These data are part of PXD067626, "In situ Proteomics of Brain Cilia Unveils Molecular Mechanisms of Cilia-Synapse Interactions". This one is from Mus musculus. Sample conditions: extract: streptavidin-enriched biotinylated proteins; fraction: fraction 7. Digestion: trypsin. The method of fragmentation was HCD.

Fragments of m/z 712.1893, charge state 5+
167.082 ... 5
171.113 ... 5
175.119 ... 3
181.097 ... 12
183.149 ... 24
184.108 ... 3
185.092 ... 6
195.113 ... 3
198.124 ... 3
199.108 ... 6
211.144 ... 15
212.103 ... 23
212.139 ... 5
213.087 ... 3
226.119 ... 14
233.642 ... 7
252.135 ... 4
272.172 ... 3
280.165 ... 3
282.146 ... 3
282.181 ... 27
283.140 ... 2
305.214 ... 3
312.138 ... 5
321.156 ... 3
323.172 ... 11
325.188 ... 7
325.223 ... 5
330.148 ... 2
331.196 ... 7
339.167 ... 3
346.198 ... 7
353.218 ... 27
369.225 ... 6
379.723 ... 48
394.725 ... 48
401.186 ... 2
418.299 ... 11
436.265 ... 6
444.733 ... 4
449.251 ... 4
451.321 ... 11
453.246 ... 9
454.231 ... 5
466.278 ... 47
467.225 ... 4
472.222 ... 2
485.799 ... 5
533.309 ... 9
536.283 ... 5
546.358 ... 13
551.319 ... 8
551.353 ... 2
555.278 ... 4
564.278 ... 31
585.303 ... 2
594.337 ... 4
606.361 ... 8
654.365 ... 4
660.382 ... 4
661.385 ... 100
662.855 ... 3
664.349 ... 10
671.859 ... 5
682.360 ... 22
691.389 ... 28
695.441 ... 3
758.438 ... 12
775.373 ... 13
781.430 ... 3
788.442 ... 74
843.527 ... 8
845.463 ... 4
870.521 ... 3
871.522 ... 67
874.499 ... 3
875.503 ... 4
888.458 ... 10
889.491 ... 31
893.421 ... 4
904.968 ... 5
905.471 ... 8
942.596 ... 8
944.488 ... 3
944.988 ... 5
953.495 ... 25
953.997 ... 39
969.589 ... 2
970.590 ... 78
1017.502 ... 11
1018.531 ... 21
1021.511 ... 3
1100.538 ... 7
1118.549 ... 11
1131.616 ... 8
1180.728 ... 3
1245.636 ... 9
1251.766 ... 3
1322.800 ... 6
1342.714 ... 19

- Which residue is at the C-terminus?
  It is arginine (R).

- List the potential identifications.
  {"[+304.2071]-LQDPLVPIAAPTMPPSGPQPNLETPPQPPPR": "confident"}

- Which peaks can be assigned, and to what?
  167.082 int(PS-H2O)
171.113 int(PT-CO)
175.119 y1
181.097 int(PT-H2O)
183.149 int(PL-CO)
184.108 int(PN-CO)
185.092 int(PS)
195.113 int(PP)
198.124 int(PQ-CO)
199.108 int(PT)
211.144 int(PL)
212.103 int(PN)
213.087 int(DP)
226.119 int(PQ)
233.642 y4++
272.172 y2
282.146 int(PPS)
282.181 int(PIA)
283.140 int(GPQ)
305.214 intact tag
312.138 int(PTM-H2O)
323.172 int(PQP)
325.188 int(PNL)
330.148 int(PTM)
339.167 int(PPSG)
346.198 y6++
353.218 int(PIAA)
369.225 y3
394.725 y7++
401.186 int(APTM)
418.299 b1
449.251 y4-NH3
453.246 int(QPNL)
454.231 int(QDPL)
466.278 y4
467.225 int(PSGPQ)
546.358 b2
551.319 int(PIAAPT)
555.278 int(PNLET)
564.278 int(PPSGPQ)
594.337 y5
661.385 b3
662.855 y12-H2O++
671.859 y12++
691.389 y6
758.438 b4
788.442 y7
843.527 a5
871.522 b5
889.491 y8
904.968 y17++
905.471 y17++ iso1
942.596 a6
944.488 y18-H2O++
944.988 y18-NH3++
953.495 y18++
953.997 y18++ iso1
970.590 b6
1018.531 y9
1131.616 y10
1180.728 b8
1251.766 b9
1322.800 b10
1342.714 y12

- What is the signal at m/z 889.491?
  m/z 889.491 is labelled y8, which refers to the last 8 residues (TPPQPPPR), charge 1+.